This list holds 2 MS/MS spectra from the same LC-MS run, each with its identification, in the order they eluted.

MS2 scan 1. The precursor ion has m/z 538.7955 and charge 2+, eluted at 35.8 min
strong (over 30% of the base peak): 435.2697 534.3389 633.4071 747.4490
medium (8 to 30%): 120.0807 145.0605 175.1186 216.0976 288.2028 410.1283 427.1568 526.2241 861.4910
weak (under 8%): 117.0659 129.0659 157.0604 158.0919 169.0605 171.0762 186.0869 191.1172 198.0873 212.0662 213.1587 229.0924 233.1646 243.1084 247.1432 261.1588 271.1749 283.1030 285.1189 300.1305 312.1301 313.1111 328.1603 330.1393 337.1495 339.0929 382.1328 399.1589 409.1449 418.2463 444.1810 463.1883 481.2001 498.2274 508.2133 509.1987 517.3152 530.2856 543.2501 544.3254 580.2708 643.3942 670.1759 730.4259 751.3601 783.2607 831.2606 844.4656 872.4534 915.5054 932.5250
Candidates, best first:
1) SGANNVVFIR, 99%
PTMs: none; Bonds covered: 8 of 9; Residues the ladder does not order: S1-G2
Ion assignments: 534.3389 (y4), 435.2697 (y3), 633.4071 (y5), 747.4490 (y6), 861.4910 (y7), 145.0605 (b2), 175.1186 (y1), 427.1568 (b5-NH3), 216.0976 (b3), 120.0807 (imm F), 288.2028 (y2), 526.2241 (b6-NH3), 229.0924 (internal NN), 844.4656 (y7-NH3), 932.5250 (y8), 186.0869 (internal AN), 117.0659 (a2), 730.4259 (y6-NH3), 271.1749 (y2-NH3), 418.2463 (y3-NH3), 313.1111 (b4-NH3), 328.1603 (internal NNV), 330.1393 (b4), 233.1646 (internal FI-CO), 444.1810 (b5), 543.2501 (b6), 198.0873 (b3-H2O), 243.1084 (internal GAN), 915.5054 (y8-NH3), 247.1432 (internal VF), 158.0919 (y1-NH3), 129.0659 (internal GA), 300.1305 (internal ANN), 530.2856 (p-NH3^2), 261.1588 (internal FI), 517.3152 (y4-NH3), 312.1301 (b4-H2O)

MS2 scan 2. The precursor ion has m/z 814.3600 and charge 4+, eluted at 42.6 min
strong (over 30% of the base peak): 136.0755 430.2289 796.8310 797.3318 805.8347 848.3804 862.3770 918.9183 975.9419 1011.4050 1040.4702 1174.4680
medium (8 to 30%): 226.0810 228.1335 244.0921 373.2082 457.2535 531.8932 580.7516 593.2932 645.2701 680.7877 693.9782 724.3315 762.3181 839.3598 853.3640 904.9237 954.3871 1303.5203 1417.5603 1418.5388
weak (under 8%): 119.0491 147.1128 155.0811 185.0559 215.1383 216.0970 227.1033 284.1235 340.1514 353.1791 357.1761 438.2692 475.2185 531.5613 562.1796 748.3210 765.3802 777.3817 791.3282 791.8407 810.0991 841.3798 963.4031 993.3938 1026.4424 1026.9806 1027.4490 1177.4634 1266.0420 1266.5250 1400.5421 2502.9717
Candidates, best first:
1) NMNERKC[Carbamidomethyl]VEEAYSLLNEYGDDMYGPEK, 90%
PTMs: carbamidomethylation on C7; Bonds covered: 11 of 26; Residues the ladder does not order: N1-L15, P25-E26
Ion assignments: 1011.4050 (y9), 136.0755 (imm Y), 430.2289 (y4), 1174.4680 (y10), 593.2932 (y5), 373.2082 (y3), 244.0921 (internal NE), 724.3315 (y6), 839.3598 (y7), 1417.5603 (y12), 954.3871 (y8), 226.0810 (internal NE-H2O), 1303.5203 (y11), 228.1335 (internal LN), 1266.0420 (b21^2), 1400.5421 (y12-NH3), 147.1128 (y1), 284.1235 (internal GPE), 993.3938 (y9-H2O), 216.0970 (internal NE-CO), 155.0811 (internal GP), 357.1761 (internal LNE), 227.1033 (internal PE), 810.0991 (p-NH3^4)

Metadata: The sample material stems from Homo sapiens. Fragmentation by HCD.